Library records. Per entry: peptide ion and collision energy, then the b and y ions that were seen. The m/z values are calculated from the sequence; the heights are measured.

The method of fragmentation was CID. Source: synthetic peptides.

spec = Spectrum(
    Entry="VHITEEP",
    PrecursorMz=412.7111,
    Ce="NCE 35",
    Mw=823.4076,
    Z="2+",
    peaks=[(116.071, 1, "y1+"), (237.135, 1, "b2+"), (245.113, 2, "y2+"), (290.658, 1, "b5++"), (350.219, 2, "b3+"), (355.179, 4, "b6++"), (374.156, 1, "y3+"), (451.266, 1, "b4+"), (475.203, 1, "y4+"), (580.309, 9, "b5+"), (588.288, 1, "y5+"), (709.352, 100, "b6+")]
)

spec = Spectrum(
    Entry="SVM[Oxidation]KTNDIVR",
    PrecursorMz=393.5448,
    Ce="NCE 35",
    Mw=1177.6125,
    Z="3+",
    peaks=[(175.119, 3, "y1+"), (187.108, 13, "b2+"), (194.139, 1, "y3++"), (251.653, 1, "y4++"), (274.187, 7, "y2+"), (282.147, 1, "b5++"), (308.674, 1, "y5++"), (334.143, 2, "b3+"), (339.168, 1, "b6++"), (359.198, 1, "y6++"), (387.271, 39, "y3+"), (423.246, 6, "y7++"), (453.223, 1, "b8++"), (462.238, 1, "b4+"), (496.763, 100, "y8++"), (502.298, 3, "y4+"), (546.298, 1, "y9++"), (563.286, 1, "b5+"), (616.341, 1, "y5+"), (677.329, 1, "b6+"), (717.389, 1, "y6+"), (792.356, 1, "b7+"), (845.484, 1, "y7+"), (905.440, 1, "b8+"), (992.519, 1, "y8+")]
)

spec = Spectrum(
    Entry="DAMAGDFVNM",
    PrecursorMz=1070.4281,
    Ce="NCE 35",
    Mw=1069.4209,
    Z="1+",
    peaks=[(318.112, 1, "b3+"), (363.170, 2, "y3+"), (389.149, 2, "b4+"), (446.170, 3, "b5+"), (510.238, 4, "y4+"), (561.197, 6, "b6+"), (625.265, 3, "y5+"), (682.286, 5, "y6+"), (708.266, 31, "b7+"), (753.324, 16, "y7+"), (807.334, 100, "b8+"), (884.364, 17, "y8+"), (921.377, 37, "b9+"), (955.401, 2, "y9+")]
)

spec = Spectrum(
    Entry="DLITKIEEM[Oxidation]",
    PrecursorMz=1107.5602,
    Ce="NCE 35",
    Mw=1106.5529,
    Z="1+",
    peaks=[(342.202, 4, "b3+"), (424.138, 1, "y3+"), (443.250, 19, "b4+"), (537.222, 3, "y4+"), (571.345, 15, "b5+"), (665.317, 15, "y5+"), (684.429, 83, "b6+"), (766.365, 33, "y6+"), (813.472, 53, "b7+"), (879.449, 9, "y7+"), (942.514, 100, "b8+"), (992.533, 24, "y8+")]
)

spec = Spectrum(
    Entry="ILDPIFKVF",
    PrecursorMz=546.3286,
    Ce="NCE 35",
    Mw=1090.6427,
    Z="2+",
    peaks=[(166.086, 8, "y1+"), (227.175, 32, "b2+"), (265.155, 6, "y2+"), (327.205, 1, "y5++"), (342.202, 57, "b3+"), (375.731, 9, "y6++"), (393.250, 7, "y3+"), (414.255, 1, "b7++"), (433.245, 38, "y7++"), (439.255, 2, "b4+"), (463.789, 21, "b8++"), (489.787, 2, "y8++"), (540.318, 4, "y4+"), (552.339, 2, "b5+"), (653.402, 3, "y5+"), (699.408, 7, "b6+"), (750.455, 98, "y6+"), (827.503, 9, "b7+"), (865.482, 100, "y7+"), (926.571, 30, "b8+"), (978.566, 3, "y8+")]
)

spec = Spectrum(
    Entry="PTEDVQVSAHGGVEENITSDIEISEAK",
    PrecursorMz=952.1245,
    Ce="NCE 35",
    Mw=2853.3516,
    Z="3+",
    peaks=[(274.158, 1, "y5++"), (328.150, 10, "b3+"), (347.193, 5, "y3+"), (395.221, 2, "y7++"), (434.225, 10, "y4+"), (443.177, 14, "b4+"), (496.251, 9, "y9++"), (542.246, 14, "b5+"), (561.265, 5, "b11++"), (603.317, 9, "y11++"), (639.310, 9, "b13++"), (660.338, 8, "y12++"), (670.304, 13, "b6+"), (676.351, 16, "y6+"), (703.831, 15, "b14++"), (768.352, 20, "b15++"), (769.373, 29, "b7+"), (789.381, 29, "y14++"), (789.435, 29, "y7+"), (825.374, 37, "b16++"), (838.915, 31, "y15++"), (856.405, 24, "b8+"), (867.426, 25, "y16++"), (881.916, 51, "b17++"), (904.462, 30, "y8+"), (927.442, 41, "b9+"), (964.466, 12, "y18++"), (975.956, 7, "b19++"), (991.494, 51, "y9+"), (999.984, 11, "y19++"), (1033.469, 19, "b20++"), (1043.500, 33, "y20++"), (1064.501, 14, "b10+"), (1090.011, 12, "b21++"), (1092.542, 100, "y10+"), (1121.522, 13, "b11+"), (1154.532, 24, "b22++"), (1178.544, 11, "b12+"), (1205.626, 29, "y11+"), (1206.598, 38, "y23++"), (1211.074, 18, "b23++"), (1254.590, 11, "b24++"), (1277.612, 18, "b13+"), (1319.669, 26, "y12+"), (1354.630, 17, "b26++"), (1379.157, 13, "y26++"), (1406.655, 3, "b14+"), (1448.712, 13, "y13+"), (1535.697, 4, "b15+"), (1577.754, 8, "y14+"), (1676.823, 3, "y15+"), (1790.865, 2, "y17+"), (1863.872, 3, "b18+")]
)

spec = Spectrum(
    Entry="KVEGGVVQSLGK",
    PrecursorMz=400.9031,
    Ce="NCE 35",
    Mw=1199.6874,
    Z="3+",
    peaks=[(147.113, 4, "y1+"), (159.113, 1, "y3++"), (202.629, 2, "y4++"), (204.134, 21, "y2+"), (228.171, 4, "b2+"), (266.658, 19, "y5++"), (285.666, 9, "b6++"), (316.192, 80, "y6++"), (317.218, 10, "y3+"), (335.200, 82, "b7++"), (357.213, 7, "b3+"), (365.727, 4, "y7++"), (404.250, 2, "y4+"), (414.235, 2, "b4+"), (422.748, 3, "y9++"), (442.745, 7, "b9++"), (471.256, 22, "b5+"), (487.269, 5, "y10++"), (499.287, 18, "b10++"), (527.798, 11, "b11++"), (532.309, 93, "y5+"), (536.803, 4, "y11++"), (570.325, 100, "b6+"), (631.377, 27, "y6+"), (669.393, 17, "b7+"), (730.446, 1, "y7+"), (797.452, 1, "b8+"), (884.484, 1, "b9+")]
)

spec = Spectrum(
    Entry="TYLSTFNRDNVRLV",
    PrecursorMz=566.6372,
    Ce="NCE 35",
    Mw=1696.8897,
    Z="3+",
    peaks=[(231.170, 1, "y2+"), (265.118, 13, "b2+"), (358.208, 1, "y6++"), (378.202, 4, "b3+"), (387.271, 1, "y3+"), (436.259, 3, "y7++"), (465.234, 2, "b4+"), (486.340, 3, "y4+"), (492.251, 1, "b8++"), (493.281, 4, "y8++"), (566.815, 1, "y9++"), (600.383, 1, "y5+"), (606.786, 1, "b10++"), (617.339, 7, "y10++"), (656.320, 3, "b11++"), (660.855, 40, "y11++"), (713.350, 3, "b6+"), (715.410, 1, "y6+"), (717.397, 100, "y12++"), (734.371, 1, "b12++"), (790.913, 5, "b13++"), (798.928, 3, "y13++"), (827.393, 1, "b7+"), (871.511, 1, "y7+"), (985.554, 1, "y8+"), (1098.521, 1, "b9+")]
)

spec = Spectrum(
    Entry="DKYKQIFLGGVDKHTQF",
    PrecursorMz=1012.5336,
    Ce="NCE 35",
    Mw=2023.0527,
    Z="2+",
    peaks=[(294.145, 1, "y2+"), (395.193, 2, "y3+"), (407.193, 6, "b3+"), (532.251, 17, "y4+"), (535.287, 7, "b4+"), (547.306, 1, "b9++"), (551.288, 1, "y10++"), (625.351, 1, "b11++"), (660.346, 39, "y5+"), (663.346, 6, "b5+"), (681.364, 1, "y12++"), (682.864, 1, "b12++"), (745.394, 2, "y13++"), (746.912, 1, "b13++"), (775.373, 12, "y6+"), (776.430, 29, "b6+"), (809.441, 14, "y14++"), (815.441, 6, "b14++"), (865.965, 39, "b15++"), (874.442, 6, "y7+"), (890.973, 23, "y15++"), (923.499, 21, "b7+"), (929.994, 100, "b16++"), (931.463, 16, "y8+"), (955.020, 76, "y16++"), (988.485, 44, "y9+"), (1036.583, 38, "b8+"), (1093.604, 13, "b9+"), (1101.569, 21, "y10+"), (1150.625, 4, "b10+"), (1248.637, 43, "y11+"), (1249.694, 34, "b11+"), (1361.721, 19, "y12+"), (1364.721, 58, "b12+"), (1489.780, 8, "y13+"), (1492.816, 27, "b13+"), (1617.875, 4, "y14+"), (1629.875, 4, "b14+"), (1730.922, 2, "b15+"), (1780.938, 1, "y15+")]
)

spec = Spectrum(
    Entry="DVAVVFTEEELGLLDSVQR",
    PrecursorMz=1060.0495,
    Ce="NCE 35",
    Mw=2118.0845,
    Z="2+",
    peaks=[(303.178, 2, "y2+"), (385.208, 3, "b4+"), (402.246, 4, "y3+"), (484.277, 4, "b5+"), (489.278, 32, "y4+"), (565.314, 1, "y10++"), (604.305, 56, "y5+"), (631.345, 4, "b6+"), (717.389, 57, "y6+"), (732.393, 3, "b7+"), (818.415, 1, "y14++"), (830.473, 35, "y7+"), (861.435, 5, "b8+"), (867.949, 1, "y15++"), (887.495, 100, "y8+"), (917.483, 1, "y16++"), (953.002, 1, "y17++"), (990.478, 7, "b9+"), (1000.579, 23, "y9+"), (1002.536, 1, "y18++"), (1119.520, 22, "b10+"), (1129.621, 12, "y10+"), (1232.604, 49, "b11+"), (1258.664, 13, "y11+"), (1289.626, 29, "b12+"), (1387.706, 8, "y12+"), (1402.710, 46, "b13+"), (1488.754, 9, "y13+"), (1515.794, 49, "b14+"), (1630.821, 10, "b15+"), (1635.822, 10, "y14+"), (1717.853, 6, "b16+"), (1734.891, 5, "y15+"), (1816.922, 2, "b17+"), (1833.959, 1, "y16+"), (1904.996, 1, "y17+"), (1944.980, 4, "b18+")]
)